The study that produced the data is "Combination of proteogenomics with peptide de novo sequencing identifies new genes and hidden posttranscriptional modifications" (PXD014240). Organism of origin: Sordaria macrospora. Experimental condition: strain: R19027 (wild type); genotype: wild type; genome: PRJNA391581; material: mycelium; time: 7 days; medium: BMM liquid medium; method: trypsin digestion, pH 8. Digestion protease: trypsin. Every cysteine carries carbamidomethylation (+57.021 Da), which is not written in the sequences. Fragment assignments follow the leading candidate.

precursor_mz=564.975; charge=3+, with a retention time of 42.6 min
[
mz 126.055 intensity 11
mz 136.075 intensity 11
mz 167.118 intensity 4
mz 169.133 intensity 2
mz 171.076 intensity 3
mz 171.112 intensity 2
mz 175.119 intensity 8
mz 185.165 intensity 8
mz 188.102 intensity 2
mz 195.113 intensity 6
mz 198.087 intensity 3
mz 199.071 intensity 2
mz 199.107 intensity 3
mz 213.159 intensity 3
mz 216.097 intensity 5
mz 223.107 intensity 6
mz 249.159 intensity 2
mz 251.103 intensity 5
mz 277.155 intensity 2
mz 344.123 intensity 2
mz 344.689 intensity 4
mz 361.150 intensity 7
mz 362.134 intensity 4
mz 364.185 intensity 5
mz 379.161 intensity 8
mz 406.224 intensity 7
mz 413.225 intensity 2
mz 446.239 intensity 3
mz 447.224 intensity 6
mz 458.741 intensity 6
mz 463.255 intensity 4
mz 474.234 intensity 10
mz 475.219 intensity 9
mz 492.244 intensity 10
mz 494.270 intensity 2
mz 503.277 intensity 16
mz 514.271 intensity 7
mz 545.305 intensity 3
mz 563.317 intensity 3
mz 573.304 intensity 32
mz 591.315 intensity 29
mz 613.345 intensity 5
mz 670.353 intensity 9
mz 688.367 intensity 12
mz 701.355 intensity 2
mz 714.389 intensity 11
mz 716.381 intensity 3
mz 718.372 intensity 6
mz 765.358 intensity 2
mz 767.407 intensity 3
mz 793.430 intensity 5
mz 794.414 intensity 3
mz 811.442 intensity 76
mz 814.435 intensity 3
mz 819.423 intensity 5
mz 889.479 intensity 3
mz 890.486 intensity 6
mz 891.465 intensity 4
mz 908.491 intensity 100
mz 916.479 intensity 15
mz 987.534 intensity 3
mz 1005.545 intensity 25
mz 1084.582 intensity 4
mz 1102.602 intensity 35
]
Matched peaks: y1 +R = 175.119; y3 +TH = 413.225; y4 +T = 514.271; y5 +V = 613.345; y6 +T = 714.389; y7 +P = 811.442; y7(2+) = 406.224; y8 +P = 908.491; y9 +P = 1005.545; y9(2+) = 503.277; y10 +P = 1102.602; b2 +QS = 216.097; b3 +Y = 379.161; b4 +L = 492.244; b5 +V = 591.315; b6 +P = 688.367; y7-H2O = 793.430; y7-NH3 = 794.414; y8-H2O = 890.486; y8-NH3 = 891.465; y8-NH3(2+) = 446.239; y9-H2O = 987.534; y9-H2O(2+) = 494.270; y10-H2O = 1084.582; b2-H2O = 198.087; b2-NH3 = 199.071; b3-H2O = 361.150; b3-NH3 = 362.134; b4-H2O = 474.234; b4-NH3 = 475.219; b5-H2O = 573.304; b6-H2O = 670.353; b7-H2O = 767.407; a2 = 188.102; a5 = 563.317; internal PP-CO = 167.118; internal PT-CO = 171.112; internal LV-CO = 185.165; internal PP = 195.113; internal PT = 199.107; internal LV = 213.159; internal SY-CO = 223.107; internal YL-CO = 249.159; internal SY = 251.103; internal YL = 277.155; internal SYL = 364.185; internal SYLV = 463.255; imm(Y) = 136.075
Best match: QSYLVPPPPTVTTHR
Match confidence: firm
Runners-up: none in contention
Mods: none; Chemical formula: C77H121N21O22; Theoretical neutral mass: 1691.8995 Da; Share of listed intensity explained: 88%; Backbone bonds with an ion: 12 of 14; Source protein: GTPase-activating protein GYP7 (SMACR_02536, A0A8S8ZRJ4); Location: 149-163; Organism: Sordaria macrospora; Neutral mass: 1691.903 Da